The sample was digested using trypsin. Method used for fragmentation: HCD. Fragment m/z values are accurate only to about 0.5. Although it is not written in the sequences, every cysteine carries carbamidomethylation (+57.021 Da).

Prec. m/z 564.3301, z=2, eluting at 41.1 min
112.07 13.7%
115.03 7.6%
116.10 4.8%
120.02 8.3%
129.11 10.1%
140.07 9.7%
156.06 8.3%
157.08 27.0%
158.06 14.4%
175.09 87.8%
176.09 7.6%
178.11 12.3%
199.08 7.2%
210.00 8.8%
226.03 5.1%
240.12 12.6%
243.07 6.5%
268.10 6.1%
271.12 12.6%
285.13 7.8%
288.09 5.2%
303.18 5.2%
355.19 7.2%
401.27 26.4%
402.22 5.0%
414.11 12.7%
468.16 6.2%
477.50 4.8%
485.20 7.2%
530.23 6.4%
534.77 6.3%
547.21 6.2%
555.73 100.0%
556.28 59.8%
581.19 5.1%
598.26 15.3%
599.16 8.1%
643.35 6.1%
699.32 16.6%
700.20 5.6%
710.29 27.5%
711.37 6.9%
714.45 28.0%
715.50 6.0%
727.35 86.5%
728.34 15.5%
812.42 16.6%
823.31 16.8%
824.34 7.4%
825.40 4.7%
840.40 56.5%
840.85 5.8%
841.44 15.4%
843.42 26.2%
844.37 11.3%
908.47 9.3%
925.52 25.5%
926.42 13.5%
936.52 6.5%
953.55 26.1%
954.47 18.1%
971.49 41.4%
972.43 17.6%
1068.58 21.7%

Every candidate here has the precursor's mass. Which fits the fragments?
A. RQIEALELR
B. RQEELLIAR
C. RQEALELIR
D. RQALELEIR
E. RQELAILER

C, peptide RQEALELIR. How many b and y ions match? 11 for A, 8 for B, 17 for C, 11 for D and 12 for E.

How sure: firm
What each peak is: parent-H2O^2 555.73, y1 175.09, b6 727.35, parent-NH3^2 556.28, b7 840.40, y8 971.49, y6 714.45, b6-NH3 710.29, y1-H2O 157.08, y3 401.27, y7 843.42, b8 953.55, a8 925.52, y8 M+1 972.43, b7-NH3 823.31, a7 812.42, a6 699.32, b6 M+1 728.34, b5 598.26, b3 414.11, y2-NH3 271.12, y7 M+1 844.37, a1 129.11, b2 285.13, b7-NH3 M+1 824.34, b4 485.20, b6-NH3 M+1 711.37, b4^2 243.07, b8-NH3 936.52, y4 530.23, b4-NH3 468.16, b2-NH3 268.10, y5 643.35, y6 M+1 715.50, y2 288.09, b5-NH3 581.19, y3 M+1 402.22